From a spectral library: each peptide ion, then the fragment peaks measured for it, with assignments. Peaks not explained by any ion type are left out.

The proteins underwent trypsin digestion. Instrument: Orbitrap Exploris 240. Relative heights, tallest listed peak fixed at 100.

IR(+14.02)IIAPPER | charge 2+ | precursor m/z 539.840
158.092 9 y1-NH3
175.119 100 y1
199.181 3 int. II-CO
227.175 4 int. II
267.182 54 b2-NH3
324.156 5 int. PPE
339.737 9 b6²⁺
369.297 8 a3
380.266 18 b3-NH3
384.188 12 y3-NH3
401.215 3 y3
481.240 28 y4-NH3
482.380 5 a4
483.298 7 y8²⁺
493.350 5 b4-NH3
498.267 39 y4
510.376 10 b4
530.835 7 prec-H2O²⁺
531.330 8 prec-NH3²⁺
553.418 14 a5
569.305 29 y5
581.414 74 b5
678.466 9 b6
682.388 44 y6
795.472 47 y7
876.567 42 a8
904.562 60 b8
948.560 14 y8-NH3
Assignment confidence: good, 90%

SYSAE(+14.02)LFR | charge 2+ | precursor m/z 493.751
120.081 5 Imm-F
136.076 30 Imm-Y
159.077 4 int. SA
175.119 13 y1
223.107 100 a2
251.103 12 b2
302.134 9 int. SAE(+14.02)
322.187 4 y2
435.272 4 y3
578.330 16 y4
649.365 20 y5
736.400 79 y6
Assignment confidence: good, 90%

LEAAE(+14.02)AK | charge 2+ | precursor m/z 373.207
115.087 1 int. AA-CO
129.102 19 y1-H2O
130.086 9 y1-NH3
143.081 3 int. AA
147.113 17 y1
173.092 1 int. EA-CO
183.076 2 int. EA-H2O
187.108 6 int. AE(+14.02)-CO
197.092 2 int. AE(+14.02)-H2O
200.139 9 y2-H2O
201.087 6 int. EA
201.123 2 y2-NH3
215.103 12 int. AE(+14.02)
215.139 93 a2
218.150 49 y2
243.134 29 b2
254.113 5 int. EAA-H2O
268.129 2 int. AAE(+14.02)-H2O
272.124 17 int. EAA
286.139 56 int. AAE(+14.02)
314.170 3 b3
343.197 26 y3-H2O
357.176 12 int. AAE(+14.02)A
361.208 19 y3
415.182 9 int. EAAE(+14.02)
432.245 28 y4
485.273 1 y5-H2O
503.282 100 y5
614.314 19 y6-H2O
632.325 58 y6
Assignment confidence: good, 90%